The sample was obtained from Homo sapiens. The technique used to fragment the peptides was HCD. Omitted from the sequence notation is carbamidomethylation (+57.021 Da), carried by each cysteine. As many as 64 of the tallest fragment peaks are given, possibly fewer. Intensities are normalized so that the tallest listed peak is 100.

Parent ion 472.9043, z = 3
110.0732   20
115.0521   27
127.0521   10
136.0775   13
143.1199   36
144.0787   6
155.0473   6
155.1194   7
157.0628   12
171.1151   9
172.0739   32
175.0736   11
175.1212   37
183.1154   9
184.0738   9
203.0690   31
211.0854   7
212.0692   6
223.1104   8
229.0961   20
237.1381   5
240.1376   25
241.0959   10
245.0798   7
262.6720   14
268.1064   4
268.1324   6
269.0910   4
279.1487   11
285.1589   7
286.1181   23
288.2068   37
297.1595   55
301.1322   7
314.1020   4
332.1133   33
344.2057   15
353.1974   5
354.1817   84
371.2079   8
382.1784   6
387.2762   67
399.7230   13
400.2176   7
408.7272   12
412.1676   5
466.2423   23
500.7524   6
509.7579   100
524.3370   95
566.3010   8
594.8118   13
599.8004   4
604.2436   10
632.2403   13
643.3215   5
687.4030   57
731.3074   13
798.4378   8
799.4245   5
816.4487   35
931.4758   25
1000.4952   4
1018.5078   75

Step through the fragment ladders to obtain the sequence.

Precursor m/z 472.9043, charge 3+, neutral mass 1415.691 Da.

From the C-terminus, the y series, with water plus one proton (19.018) as its origin:
y1 175.1212: +156.1034 = R
y2 288.2068: +113.0856 = L/I
y3 387.2762: +99.0694 = V
y4 524.3370: +137.0608 = H
y5 687.4030: +163.0660 = Y
y6 816.4487: +129.0457 = E
y7 931.4758: +115.0271 = D
y8 1018.5078: +87.0320 = S
The last y ion falls 398.19 short of MH+, which corresponds to a gap (residues unknown)

In the b series, reading runs from the N-terminus and begins at a proton (1.007):
b 115.0521: +114.0448 = a gap consistent with N, or G + G
b 229.0961: +114.0440 = N
b 286.1181: +57.0220 = G

Between the cleavages of b 286.1181 and y 1018.5078, by the precursor mass: 113.08 = L/I

So far the sequence reads [114.0448]NGLSDEYHVLR, with masses in place of the unread parts. L stands for leucine or isoleucine, which have the same mass.

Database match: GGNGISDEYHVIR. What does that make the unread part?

The gap of 114.0448 is GG, calculated 114.043.
Total: 1415.679 Da calculated, 1415.691 Da from the precursor.

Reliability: confident
Fragment matches: imm H at 110.0732, b2 at 115.0521, imm Y at 136.0775, int GI-CO at 143.1199, int GN-CO at 144.0787, int GI at 171.1151, int GN at 172.0739, int SD-CO at 175.0736, y1 at 175.1212, int SD at 203.0690, b3-H2O at 211.0854, b3-NH3 at 212.0692, b3 at 229.0961, int HV at 237.1381, int DE at 245.0798, y4++ at 262.6720, b4-H2O at 268.1064, b4-NH3 at 269.0910, int NGI at 285.1589, b4 at 286.1181, y2 at 288.2068, int YH at 301.1322, int SDE-H2O at 314.1020, int SDE at 332.1133, y5++ at 344.2057, b5-NH3 at 382.1784, y3 at 387.2762, y6-H2O++ at 399.7230, y6-NH3++ at 400.2176, y6++ at 408.7272, y7++ at 466.2423, y8-H2O++ at 500.7524, y8++ at 509.7579, y4 at 524.3370, y9++ at 566.3010, y10++ at 594.8118, y11-NH3++ at 643.3215, y5 at 687.4030, y6-H2O at 798.4378, y6-NH3 at 799.4245, y6 at 816.4487, y7 at 931.4758, y8-H2O at 1000.4952, y8 at 1018.5078